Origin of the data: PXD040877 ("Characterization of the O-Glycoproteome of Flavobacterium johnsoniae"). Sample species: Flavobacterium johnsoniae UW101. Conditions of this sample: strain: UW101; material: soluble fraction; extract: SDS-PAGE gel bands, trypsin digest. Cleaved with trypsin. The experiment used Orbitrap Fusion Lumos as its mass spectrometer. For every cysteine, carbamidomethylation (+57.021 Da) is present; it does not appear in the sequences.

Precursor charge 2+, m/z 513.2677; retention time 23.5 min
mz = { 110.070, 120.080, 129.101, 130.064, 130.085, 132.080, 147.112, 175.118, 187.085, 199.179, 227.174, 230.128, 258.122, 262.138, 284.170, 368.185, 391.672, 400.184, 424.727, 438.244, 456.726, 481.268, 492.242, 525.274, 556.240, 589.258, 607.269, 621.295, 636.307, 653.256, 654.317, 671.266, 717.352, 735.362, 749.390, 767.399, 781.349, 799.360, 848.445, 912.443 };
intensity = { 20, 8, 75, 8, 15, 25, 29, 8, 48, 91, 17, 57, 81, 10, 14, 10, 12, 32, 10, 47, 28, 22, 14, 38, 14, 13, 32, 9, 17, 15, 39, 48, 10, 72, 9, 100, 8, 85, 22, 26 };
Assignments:
147.112: y1 +K
262.138: y2 +D
556.240: y4 +M[Oxidation]F
671.266: y5 +D
799.360: y6 +K
400.184: y6²⁺
912.443: y7 +L
456.726: y7²⁺
227.174: b2 +LL
129.101: y1-H2O
130.085: y1-NH3
492.242: y4-CH4SO
607.269: y5-CH4SO
653.256: y5-H2O
735.362: y6-CH4SO
781.349: y6-H2O
368.185: y6-CH4SO²⁺
391.672: y6-NH3²⁺
848.445: y7-CH4SO
424.727: y7-CH4SO²⁺
199.179: a2
481.268: parent-CH4SO²⁺
120.080: immonium F
Best hit: LLKDM[Oxidation]FDK
Match confidence: secure
Other candidates: nothing close
Modified residues: oxidation on M5; Formula: C46H76N10O14S; Calculated mass: 1024.5263 Da; Precursor mass error: -5.3 ppm; Bond coverage: 6 of 7; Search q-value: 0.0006; Protein's organism: Flavobacterium johnsoniae; Residues whose order the peaks leave open: M5-F6
Probable co-eluting peptide: AWLESPGHK/2 at m/z 512.76, with b2 258.122, y2 284.170, y4 438.244, y5 525.274, y6 654.317, y7 767.399